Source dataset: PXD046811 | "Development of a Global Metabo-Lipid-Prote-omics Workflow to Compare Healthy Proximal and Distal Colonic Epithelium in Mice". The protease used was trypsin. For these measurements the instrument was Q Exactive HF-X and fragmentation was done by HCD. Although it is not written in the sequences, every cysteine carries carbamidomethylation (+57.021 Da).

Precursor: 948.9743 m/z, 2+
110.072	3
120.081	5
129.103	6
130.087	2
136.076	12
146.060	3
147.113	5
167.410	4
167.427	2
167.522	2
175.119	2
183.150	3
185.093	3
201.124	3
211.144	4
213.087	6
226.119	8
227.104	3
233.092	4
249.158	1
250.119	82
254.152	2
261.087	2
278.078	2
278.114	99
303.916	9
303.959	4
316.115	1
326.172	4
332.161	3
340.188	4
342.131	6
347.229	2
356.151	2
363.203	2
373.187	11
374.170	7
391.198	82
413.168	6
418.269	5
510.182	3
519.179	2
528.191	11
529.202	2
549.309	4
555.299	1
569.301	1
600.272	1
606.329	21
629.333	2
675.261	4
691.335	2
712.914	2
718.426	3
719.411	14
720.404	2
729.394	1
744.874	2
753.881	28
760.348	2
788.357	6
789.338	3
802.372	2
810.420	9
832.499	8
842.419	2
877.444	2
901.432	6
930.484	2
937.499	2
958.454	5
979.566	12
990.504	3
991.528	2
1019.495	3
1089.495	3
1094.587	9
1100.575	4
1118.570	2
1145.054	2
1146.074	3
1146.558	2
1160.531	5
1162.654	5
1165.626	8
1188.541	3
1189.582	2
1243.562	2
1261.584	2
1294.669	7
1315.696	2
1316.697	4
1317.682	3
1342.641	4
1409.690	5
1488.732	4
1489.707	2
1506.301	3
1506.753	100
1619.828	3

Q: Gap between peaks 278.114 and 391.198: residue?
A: The difference is 113.084, which corresponds to leucine or isoleucine (L/I), residue mass 113.084.

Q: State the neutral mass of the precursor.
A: By the relation M = (m/z − 1.00728) × 2, M is 1895.934 Da.

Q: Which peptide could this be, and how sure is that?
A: NYIPDEADFLLGMATVK
Confidence: almost certain, 99%

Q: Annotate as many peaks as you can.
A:
| m/z | ion |
|---|---|
| 147.113 | y1+ |
| 347.229 | y3+ |
| 418.269 | y4+ |
| 549.309 | y5+ |
| 606.329 | y6+ |
| 719.411 | y7+ |
| 832.499 | y8+ |
| 979.566 | y9+ |
| 1094.587 | y10+ |
| 1165.626 | y11+ |
| 1294.669 | y12+ |
| 1409.690 | y13+ |
| 1506.753 | y14+ |
| 753.881 | y14++ |
| 1619.828 | y15+ |
| 810.420 | y15++ |
| 278.114 | b2+ |
| 391.198 | b3+ |
| 129.103 | y1-H2O+ |
| 130.087 | y1-NH3+ |
| 1488.732 | y14-H2O+ |
| 1489.707 | y14-NH3+ |
| 744.874 | y14-H2O++ |
| 261.087 | b2-NH3+ |
| 373.187 | b3-H2O+ |
| 374.170 | b3-NH3+ |
| 1160.531 | b10-H2O+ |
| 250.119 | a2+ |
| 363.203 | a3+ |
| 183.150 | int IP-CO |
| 185.093 | int PD-CO |
| 201.124 | int TV |
| 211.144 | int IP |
| 213.087 | int PD |
| 316.115 | int DEA |
| 326.172 | int IPD |
| 342.131 | int PDE |
| 413.168 | int PDEA |
| 528.191 | int PDEAD |
| 675.261 | int PDEADF |
| 120.081 | F immonium |
| 136.076 | Y immonium |

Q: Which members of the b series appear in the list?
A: b2 and b3.

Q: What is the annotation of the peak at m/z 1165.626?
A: The peak at m/z 1165.626 is assigned to y11+, which represents the last 11 residues (ADFLLGMATVK), charge 1+.